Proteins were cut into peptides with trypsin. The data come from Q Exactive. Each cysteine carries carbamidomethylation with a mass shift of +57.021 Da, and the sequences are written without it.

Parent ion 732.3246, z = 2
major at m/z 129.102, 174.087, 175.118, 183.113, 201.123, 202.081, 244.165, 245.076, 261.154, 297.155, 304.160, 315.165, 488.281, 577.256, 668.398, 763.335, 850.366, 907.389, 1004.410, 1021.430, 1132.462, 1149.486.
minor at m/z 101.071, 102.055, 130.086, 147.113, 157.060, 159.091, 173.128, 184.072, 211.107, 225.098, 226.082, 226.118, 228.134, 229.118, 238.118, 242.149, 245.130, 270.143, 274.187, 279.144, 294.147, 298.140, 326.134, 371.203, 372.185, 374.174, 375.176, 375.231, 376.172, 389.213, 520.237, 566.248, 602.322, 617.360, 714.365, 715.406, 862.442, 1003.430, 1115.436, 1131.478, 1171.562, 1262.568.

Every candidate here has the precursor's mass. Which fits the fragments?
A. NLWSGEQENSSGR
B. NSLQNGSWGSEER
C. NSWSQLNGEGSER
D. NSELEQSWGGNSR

Best fit: B
b and y ions matched: 3 for A, 12 for B, 5 for C and 4 for D.

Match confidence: 0.90
Annotated peaks: 175.118 y1; 304.160 y2; 520.237 y4; 577.256 y5; 763.335 y6; 850.366 y7; 907.389 y8; 1021.430 y9; 1149.486 y10; 1262.568 y11; 202.081 b2; 315.165 b3; 1004.410 y9-NH3; 1131.478 y10-H2O; 1132.462 y10-NH3; 566.248 y10-H2O^2; 184.072 b2-H2O; 297.155 b3-H2O; 298.140 b3-NH3; 174.087 a2; 173.128 int SL-CO; 183.113 int SL-H2O; 201.123 int SL; 242.149 int LQ; 101.071 immonium Q; 102.055 immonium E; 159.091 immonium W